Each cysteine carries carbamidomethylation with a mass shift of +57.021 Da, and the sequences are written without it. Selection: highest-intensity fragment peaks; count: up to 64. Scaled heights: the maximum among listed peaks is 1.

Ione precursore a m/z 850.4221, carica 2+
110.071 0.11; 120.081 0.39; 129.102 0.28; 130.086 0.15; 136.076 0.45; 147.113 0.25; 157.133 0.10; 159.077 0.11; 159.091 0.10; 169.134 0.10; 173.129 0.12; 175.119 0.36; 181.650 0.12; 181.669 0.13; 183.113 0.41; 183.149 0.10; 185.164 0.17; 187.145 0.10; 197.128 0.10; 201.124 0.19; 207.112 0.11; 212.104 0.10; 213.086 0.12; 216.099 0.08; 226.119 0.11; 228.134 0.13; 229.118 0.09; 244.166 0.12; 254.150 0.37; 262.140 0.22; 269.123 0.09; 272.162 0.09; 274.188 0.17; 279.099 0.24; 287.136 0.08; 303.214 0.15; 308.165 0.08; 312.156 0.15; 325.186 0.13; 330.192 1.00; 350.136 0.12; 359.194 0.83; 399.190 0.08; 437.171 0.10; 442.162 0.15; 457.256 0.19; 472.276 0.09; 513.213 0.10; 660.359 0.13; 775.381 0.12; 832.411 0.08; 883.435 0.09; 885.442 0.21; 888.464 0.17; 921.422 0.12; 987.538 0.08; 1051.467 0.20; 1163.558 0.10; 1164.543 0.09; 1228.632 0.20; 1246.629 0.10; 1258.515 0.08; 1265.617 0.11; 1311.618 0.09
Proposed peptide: ISAYDYVLDSTIPDK (very strong)
Modifications: none; Formula: C77H118N16O27; Monoisotopic mass: 1698.8352 Da; Precursor error: -3.3 ppm; Explained intensity: 40%; Backbone bonds with an ion: 11 of 14; Protein: Phosphoribosylaminoimidazole-succinocarboxamide synthase (purC, P9WHN1); Position in protein: 35-49; Species: Mycobacterium tuberculosis; Order not fixed by the main ion series: I1-S2, D5-Y6, S10-T11
Ions assigned: 129.102 (y1-H2O+), 130.086 (y1-NH3+), 136.076 (Imm-Y), 147.113 (y1+), 173.129 (a2+), 183.113 (b2-H2O+), 201.124 (b2+), 244.166 (a3+), 254.150 (b3-H2O+), 262.140 (y2+), 272.162 (b3+), 350.136 (internal AYD), 359.194 (y3+), 442.162 (internal YDY), 472.276 (y4+), 660.359 (y6+), 775.381 (y7+), 888.464 (y8+), 987.538 (y9+), 1265.617 (y11+)

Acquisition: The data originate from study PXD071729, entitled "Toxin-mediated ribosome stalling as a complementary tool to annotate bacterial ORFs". This one is from Mycobacterium tuberculosis H37Rv. Protein digestion was performed with trypsin. Which instrument? Orbitrap Eclipse.